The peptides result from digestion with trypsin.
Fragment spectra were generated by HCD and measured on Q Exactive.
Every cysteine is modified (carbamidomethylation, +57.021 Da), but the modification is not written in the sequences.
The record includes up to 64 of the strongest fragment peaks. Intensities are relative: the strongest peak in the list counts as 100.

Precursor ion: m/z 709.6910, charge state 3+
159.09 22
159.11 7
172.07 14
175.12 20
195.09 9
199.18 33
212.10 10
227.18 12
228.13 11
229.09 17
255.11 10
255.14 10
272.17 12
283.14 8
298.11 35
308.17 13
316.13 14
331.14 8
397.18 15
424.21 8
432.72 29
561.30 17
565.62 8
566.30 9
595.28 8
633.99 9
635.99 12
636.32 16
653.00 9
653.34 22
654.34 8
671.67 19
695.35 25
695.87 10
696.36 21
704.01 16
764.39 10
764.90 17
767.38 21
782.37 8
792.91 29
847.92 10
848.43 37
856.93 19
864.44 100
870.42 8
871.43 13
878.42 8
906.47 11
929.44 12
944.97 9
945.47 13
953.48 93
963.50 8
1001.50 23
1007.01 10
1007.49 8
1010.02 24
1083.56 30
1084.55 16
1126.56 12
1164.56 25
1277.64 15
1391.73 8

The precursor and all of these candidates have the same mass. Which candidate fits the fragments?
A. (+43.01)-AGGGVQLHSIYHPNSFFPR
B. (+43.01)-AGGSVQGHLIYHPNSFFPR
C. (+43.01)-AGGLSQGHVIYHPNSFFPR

B fits best. Matching the b and y ions to the spectrum gives 14 for A, 20 for B and 14 for C.

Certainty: 90%
Fragment matches: b2 = 172.07, y1 = 175.12, int(GH) = 195.09, int(LI-28) = 199.18, int(PN) = 212.10, int(LI) = 227.18, int(VQ) = 228.13, b3 = 229.09, y2-17 = 255.14, y2 = 272.17, b4-18 = 298.11, int(GHL) = 308.17, b4 = 316.13, b5-18 = 397.18, y7-17^2 = 424.21, y7^2 = 432.72, y5-17 = 636.32, y5 = 653.34, y18^3 = 671.67, y11^2 = 695.87, prec-17^3 = 704.01, y12^2 = 764.39, y12^2 isotope = 764.90, y6 = 767.38, y13^2 = 792.91, y14-18^2 = 847.92, y14-17^2 = 848.43, y14^2 = 856.93, y7 = 864.44, y15^2 = 906.47, b10 = 963.50, y8 = 1001.50, y18^2 = 1007.01, b11 = 1126.56, y9 = 1164.56, y10 = 1277.64